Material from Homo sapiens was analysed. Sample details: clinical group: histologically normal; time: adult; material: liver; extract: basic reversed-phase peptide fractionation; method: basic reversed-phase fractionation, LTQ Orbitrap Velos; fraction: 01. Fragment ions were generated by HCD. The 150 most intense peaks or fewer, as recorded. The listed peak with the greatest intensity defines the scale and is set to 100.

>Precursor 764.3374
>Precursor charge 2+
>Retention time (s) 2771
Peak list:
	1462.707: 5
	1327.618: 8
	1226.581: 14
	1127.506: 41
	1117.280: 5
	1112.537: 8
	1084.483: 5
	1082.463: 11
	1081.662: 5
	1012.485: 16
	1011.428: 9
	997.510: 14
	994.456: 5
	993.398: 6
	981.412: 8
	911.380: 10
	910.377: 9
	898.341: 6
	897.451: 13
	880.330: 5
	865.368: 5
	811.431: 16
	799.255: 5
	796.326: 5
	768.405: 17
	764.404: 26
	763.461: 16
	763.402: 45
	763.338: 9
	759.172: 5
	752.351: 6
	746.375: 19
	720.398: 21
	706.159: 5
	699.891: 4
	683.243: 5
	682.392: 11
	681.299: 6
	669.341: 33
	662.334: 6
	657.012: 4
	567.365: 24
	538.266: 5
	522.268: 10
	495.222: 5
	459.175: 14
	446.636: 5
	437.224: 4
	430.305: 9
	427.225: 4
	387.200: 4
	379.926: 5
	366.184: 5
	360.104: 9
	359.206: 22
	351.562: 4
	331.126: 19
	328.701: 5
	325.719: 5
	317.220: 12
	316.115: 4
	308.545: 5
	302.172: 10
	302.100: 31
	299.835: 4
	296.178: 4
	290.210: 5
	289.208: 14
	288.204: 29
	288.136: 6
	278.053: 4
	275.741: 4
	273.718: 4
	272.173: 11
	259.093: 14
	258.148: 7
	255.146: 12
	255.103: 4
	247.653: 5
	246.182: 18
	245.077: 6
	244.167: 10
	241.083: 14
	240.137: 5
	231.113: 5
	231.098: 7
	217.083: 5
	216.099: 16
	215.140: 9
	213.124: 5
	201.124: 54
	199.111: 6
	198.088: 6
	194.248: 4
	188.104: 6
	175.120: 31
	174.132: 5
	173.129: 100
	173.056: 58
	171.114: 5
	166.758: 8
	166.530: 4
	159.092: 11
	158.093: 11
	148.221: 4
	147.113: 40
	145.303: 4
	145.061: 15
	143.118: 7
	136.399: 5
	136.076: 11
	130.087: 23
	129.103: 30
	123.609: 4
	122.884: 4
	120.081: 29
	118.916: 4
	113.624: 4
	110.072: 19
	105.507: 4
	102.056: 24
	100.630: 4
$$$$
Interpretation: (carb)-EEVDDEVFYSPR
Estimated confidence: very strong
Elemental formula: C66H94N16O26 | Calculated mass: 1526.6525 Da | Explained intensity: 29% | Bonds covered: 11 of 11 | Measured neutral mass: 1526.660 Da
Peak identities: [(102.056, "immonium E"), (120.081, "immonium F"), (136.076, "immonium Y"), (145.061, "a1"), (158.093, "y1-NH3"), (173.056, "b1"), (175.120, "y1"), (255.146, "y2-NH3"), (272.173, "y2"), (302.100, "b2"), (359.206, "y3"), (360.104, "internal-DDE"), (459.175, "internal-EVDD"), (522.268, "y4"), (669.341, "y5"), (768.405, "y6"), (897.451, "y7"), (1012.485, "y8"), (1127.506, "y9"), (1226.581, "y10")]